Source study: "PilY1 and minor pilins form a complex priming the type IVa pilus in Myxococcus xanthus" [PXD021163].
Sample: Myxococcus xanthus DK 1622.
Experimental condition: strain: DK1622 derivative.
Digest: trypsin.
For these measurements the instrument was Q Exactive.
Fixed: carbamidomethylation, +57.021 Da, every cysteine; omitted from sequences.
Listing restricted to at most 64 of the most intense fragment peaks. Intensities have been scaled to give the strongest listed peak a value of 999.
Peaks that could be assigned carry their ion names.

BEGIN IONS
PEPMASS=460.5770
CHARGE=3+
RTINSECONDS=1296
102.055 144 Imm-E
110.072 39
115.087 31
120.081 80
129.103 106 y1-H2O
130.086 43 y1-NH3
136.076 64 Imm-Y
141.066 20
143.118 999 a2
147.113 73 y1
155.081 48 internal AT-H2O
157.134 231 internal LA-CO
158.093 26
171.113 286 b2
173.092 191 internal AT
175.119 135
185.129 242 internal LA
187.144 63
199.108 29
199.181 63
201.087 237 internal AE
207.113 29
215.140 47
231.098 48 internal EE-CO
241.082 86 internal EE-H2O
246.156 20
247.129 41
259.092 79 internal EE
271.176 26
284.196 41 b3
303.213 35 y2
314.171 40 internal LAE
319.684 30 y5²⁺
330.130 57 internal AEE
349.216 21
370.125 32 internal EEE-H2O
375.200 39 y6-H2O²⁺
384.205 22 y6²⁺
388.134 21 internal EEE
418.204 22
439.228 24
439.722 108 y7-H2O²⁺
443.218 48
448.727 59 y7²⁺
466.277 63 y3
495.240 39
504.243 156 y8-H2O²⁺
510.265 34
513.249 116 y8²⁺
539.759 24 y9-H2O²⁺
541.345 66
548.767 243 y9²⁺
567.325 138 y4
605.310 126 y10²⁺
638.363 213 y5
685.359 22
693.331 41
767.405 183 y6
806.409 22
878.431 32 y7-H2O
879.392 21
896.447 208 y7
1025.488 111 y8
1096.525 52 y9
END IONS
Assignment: GLLAEEEATYRK, high
Chemical formula: C60H98N16O21
Calculated monoisotopic mass: 1378.7092 Da
Precursor error: -0.1 ppm
Share of listed intensity explained: 83%
Backbone bonds with an ion: 10 of 11
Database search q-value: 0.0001
Taxon: Myxococcus xanthus
Observed mass: 1378.709 Da
Order not shown by the fragments: G1-L2